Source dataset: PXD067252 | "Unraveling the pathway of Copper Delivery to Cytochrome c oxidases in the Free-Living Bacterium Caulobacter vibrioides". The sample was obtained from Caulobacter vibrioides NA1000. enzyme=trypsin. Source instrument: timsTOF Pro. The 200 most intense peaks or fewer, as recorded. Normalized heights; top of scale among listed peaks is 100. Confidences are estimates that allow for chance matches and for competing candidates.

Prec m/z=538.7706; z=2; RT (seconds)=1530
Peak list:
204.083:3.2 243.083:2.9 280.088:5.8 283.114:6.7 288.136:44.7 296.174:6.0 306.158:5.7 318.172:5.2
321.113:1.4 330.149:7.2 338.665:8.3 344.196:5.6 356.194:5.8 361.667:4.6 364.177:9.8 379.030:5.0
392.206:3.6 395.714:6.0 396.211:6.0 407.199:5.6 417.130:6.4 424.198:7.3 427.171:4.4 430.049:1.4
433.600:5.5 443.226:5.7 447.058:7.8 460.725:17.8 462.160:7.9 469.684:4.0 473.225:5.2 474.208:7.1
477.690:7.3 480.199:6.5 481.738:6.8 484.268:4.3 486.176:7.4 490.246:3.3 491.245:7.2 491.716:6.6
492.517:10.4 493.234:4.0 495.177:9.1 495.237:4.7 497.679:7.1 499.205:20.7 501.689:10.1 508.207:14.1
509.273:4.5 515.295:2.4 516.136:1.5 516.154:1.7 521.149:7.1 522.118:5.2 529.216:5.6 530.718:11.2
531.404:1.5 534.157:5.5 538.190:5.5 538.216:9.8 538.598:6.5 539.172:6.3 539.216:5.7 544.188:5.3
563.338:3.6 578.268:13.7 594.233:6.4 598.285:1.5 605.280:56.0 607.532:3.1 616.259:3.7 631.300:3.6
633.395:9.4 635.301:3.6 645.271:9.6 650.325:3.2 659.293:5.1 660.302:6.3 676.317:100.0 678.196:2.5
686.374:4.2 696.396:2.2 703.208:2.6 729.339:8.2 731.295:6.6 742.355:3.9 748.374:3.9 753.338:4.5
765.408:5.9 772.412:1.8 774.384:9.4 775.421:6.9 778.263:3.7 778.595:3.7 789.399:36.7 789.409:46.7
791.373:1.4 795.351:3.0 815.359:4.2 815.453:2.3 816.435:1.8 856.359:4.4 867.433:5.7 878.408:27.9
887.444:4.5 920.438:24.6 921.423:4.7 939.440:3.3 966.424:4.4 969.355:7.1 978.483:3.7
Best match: GVMLANQGMR
Match confidence: very high, 99%
Not ruled out: none
Elemental formula: C43H77N15O13S2 | Monoisotopic mass: 1075.5267 Da | Error: -0.0 ppm | Bond coverage: 5 of 9 | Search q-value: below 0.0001 | Protein: Cation/multidrug efflux pump acrB4 (acrB4, A0A0H3C9A9) | Location: 687-696
Explained peaks: b3 at 288.136 | y2 at 306.158 | y6-NH3++ at 330.149 | y6++ at 338.665 | y8++ at 460.725 | y4-H2O at 473.225 | y4-NH3 at 474.208 | y5 at 605.280 | y6-NH3 at 659.293 | y6 at 676.317 | y7 at 789.399 | y8 at 920.438